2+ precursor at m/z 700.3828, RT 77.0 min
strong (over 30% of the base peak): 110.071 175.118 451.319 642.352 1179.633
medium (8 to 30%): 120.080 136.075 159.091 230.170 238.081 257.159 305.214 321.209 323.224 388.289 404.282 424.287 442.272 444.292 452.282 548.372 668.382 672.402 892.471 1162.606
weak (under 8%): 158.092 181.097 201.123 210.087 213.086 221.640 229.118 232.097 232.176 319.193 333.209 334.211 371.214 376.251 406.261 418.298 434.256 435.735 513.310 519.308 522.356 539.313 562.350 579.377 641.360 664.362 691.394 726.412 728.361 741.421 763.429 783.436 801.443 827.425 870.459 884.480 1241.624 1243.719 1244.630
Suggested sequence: (tmtpro)-FM(ox)EVEVAVR, 99%
Mods: a TMTpro tag on the N-terminus and oxidation on M2
Elemental formula: C56[13C]7H103N13[15N]2O18S
Monoisotopic mass: 1398.7502 Da
Error: +0.6 ppm
Intensity explained: 29%
Backbone bonds with an ion: 6 of 8
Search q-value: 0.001
Species: Mus musculus
Precursor neutral mass: 1398.751 Da
Annotation: imm F = 120.080, y1-NH3 = 158.092, y1 = 175.118, y2-NH3 = 257.159, cleaved tag = 305.214, a1 = 424.287, y4 = 444.292, b1 = 452.282, b3-CH4SO = 664.362, precursor-CH4SO^2+ = 668.382, y6 = 672.402, b3 = 728.361, b4-CH4SO = 763.429, y7-H2O = 783.436, y7 = 801.443, b4 = 827.425, y8-CH4SO = 884.480, b5-CH4SO = 892.471

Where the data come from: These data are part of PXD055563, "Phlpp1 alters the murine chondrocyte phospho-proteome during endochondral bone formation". Organism of origin: Mus musculus. The digestion used trypsin. The mass spectrometer used for acquisition was Orbitrap Fusion Lumos.